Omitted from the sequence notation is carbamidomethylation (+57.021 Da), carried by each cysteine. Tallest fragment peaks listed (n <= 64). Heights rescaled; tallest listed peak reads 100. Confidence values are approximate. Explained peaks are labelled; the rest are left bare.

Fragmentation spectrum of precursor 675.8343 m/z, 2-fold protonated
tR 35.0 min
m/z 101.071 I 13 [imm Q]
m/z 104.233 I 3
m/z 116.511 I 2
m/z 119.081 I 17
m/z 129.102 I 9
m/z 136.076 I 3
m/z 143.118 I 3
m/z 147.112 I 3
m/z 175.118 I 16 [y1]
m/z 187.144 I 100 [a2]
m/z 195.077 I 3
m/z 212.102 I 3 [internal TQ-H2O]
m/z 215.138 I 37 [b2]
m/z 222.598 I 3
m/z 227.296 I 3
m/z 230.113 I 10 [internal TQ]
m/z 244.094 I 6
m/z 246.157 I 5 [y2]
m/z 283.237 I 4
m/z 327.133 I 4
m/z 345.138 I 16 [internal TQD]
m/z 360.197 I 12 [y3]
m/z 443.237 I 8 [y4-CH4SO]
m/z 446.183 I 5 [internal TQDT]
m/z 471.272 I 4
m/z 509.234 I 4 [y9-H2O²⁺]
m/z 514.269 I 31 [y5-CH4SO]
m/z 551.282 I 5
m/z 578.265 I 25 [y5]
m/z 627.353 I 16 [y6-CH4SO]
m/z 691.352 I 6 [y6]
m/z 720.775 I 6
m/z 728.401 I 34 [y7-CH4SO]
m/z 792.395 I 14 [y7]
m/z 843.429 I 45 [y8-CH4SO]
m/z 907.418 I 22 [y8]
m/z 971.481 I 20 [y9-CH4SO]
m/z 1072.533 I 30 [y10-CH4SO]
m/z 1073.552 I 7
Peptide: TLTQDTIAM(ox)NAR
Confidence in the match: confident
PTMs: oxidation on M9; Chemical formula: C54H95N17O21S; Explained intensity: 85%; Cleavages seen: 8 of 11; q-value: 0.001

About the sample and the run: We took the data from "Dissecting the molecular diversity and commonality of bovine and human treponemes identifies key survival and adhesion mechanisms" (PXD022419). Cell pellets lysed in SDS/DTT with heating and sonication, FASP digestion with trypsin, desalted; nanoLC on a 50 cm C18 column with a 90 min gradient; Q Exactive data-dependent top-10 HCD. Recorded for this sample: material: cell pellet. Digestion enzyme: trypsin. Data were collected on Q Exactive.